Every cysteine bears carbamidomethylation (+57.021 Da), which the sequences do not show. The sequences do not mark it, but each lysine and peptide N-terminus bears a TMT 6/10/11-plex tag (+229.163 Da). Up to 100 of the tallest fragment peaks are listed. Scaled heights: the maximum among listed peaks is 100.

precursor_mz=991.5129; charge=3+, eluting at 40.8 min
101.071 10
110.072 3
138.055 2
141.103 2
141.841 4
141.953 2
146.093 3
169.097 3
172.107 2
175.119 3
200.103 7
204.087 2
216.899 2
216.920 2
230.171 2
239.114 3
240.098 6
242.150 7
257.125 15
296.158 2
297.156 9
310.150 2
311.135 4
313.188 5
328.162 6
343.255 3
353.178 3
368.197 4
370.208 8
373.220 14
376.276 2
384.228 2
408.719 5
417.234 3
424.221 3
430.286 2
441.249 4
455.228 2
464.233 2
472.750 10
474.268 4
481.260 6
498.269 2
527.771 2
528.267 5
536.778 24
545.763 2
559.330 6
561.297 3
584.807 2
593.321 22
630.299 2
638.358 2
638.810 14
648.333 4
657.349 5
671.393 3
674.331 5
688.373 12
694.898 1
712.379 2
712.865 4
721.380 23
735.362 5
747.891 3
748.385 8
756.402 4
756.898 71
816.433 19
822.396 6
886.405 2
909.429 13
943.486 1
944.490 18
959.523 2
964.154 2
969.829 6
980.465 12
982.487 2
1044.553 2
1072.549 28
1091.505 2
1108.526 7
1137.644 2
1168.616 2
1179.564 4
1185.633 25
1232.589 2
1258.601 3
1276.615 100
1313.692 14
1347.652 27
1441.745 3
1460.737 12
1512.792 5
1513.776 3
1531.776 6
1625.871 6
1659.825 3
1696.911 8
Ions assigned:
- y13, 1276.62
- b7, 1072.55
- y14, 1347.65
- b8, 1185.63
- b5, 816.43
- b6, 944.49
- int. QQ, 257.13
- y13^2, 638.81
- b9, 1313.69
- y3, 373.22
- y9, 909.43
- y10, 980.47
- y15, 1460.74
- b4, 688.37
- Imm-Q, 101.07
- int. PAQ, 297.16
- int. QQL, 370.21
- b13, 1696.91
- y11, 1108.53
- int. QL, 242.15
- int. QA, 200.10
- y16, 1531.78
- int. QQA, 328.16
- b12, 1625.87
- b3, 559.33
- y8, 822.40
- b11, 1512.79
- y7, 735.36
- y14^2, 674.33
- int. QAL, 313.19
- y6, 648.33
- y4, 474.27
- int. LQQA, 441.25
- y12, 1179.56
- int. AP, 169.10
- b1, 343.26
- y13-H2O, 1258.60
- b10, 1441.75
- y17, 1659.83
- y5, 561.30
- y1, 175.12
- y16-H2O, 1513.78
- int. AP-CO, 141.10
- a7, 1044.55
- b8-NH3, 1168.62
- tag ion, 230.17
- int. QQQL, 498.27
- y11-H2O^2, 545.76
- int. QA-CO, 172.11
- b2, 430.29
- y11-NH3, 1091.51
- y13-NH3^2, 630.30
- int. PAQAS, 455.23
Best hit: ISEEQQQLQQALAPAQASSSSSTPTR
Confidence: 99%
PTMs: only the fixed ones; Precursor error: +4.0 ppm; Intensity explained: 64%; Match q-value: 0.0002; Protein match: Golgin subfamily A member 4 (Golga4, Q5U4E6); Residues: 9-34; Measured neutral mass: 2971.517 Da; Residues whose order the peaks leave open: P24-T25

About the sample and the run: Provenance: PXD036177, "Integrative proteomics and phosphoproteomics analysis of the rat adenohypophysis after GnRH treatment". Taxon: Rattus norvegicus. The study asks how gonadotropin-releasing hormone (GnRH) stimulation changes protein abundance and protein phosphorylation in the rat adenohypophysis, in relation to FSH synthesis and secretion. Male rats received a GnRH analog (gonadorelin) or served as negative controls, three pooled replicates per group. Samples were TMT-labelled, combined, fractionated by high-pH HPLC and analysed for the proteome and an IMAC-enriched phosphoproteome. Experimental condition: material: adenohypophysis; multiplexed conditions: negative control and GnRH (gonadorelin) treated. Proteins were subjected to digestion with trypsin. Precursors were fragmented using HCD; instrument: Q Exactive HF.